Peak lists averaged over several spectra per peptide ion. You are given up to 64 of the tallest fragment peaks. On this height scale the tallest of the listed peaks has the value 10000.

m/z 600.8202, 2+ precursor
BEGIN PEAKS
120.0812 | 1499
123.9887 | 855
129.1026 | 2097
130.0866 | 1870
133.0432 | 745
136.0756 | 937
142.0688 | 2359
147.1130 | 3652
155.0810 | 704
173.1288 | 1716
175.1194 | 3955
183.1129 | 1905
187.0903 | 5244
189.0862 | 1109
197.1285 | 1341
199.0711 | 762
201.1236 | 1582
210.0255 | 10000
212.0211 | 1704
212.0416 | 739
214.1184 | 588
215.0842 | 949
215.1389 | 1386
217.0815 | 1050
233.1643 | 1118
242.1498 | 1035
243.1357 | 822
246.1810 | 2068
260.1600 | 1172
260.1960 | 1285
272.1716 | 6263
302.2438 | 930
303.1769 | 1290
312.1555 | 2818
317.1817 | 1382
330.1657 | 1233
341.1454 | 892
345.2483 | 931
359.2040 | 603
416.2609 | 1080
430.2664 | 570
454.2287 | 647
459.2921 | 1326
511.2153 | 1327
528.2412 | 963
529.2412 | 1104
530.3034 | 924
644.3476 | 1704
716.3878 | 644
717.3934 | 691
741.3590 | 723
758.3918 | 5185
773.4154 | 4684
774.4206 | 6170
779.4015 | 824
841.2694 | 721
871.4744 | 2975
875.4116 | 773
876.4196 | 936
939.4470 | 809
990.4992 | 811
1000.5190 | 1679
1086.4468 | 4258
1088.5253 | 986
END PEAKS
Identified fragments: 175.1194 is y1 +R | 303.1769 is y2 +Q | 416.2609 is y3 +L | 530.3034 is y4 +N | 644.3476 is y5 +N | 758.3918 is y6 +N | 871.4744 is y7 +I | 1000.5190 is y8 +E | 201.1236 is b2 +LS | 330.1657 is b3 +E | 741.3590 is y6-NH3 | 183.1129 is b2-H2O | 312.1555 is b3-H2O | 173.1288 is a2
Leading candidate: LSEINNNLQR - 99%
Calculated monoisotopic mass: 1199.6258 Da; Backbone bonds with an ion: 8 of 9

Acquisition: This one is from Escherichia coli. Fragmentation was done with HCD.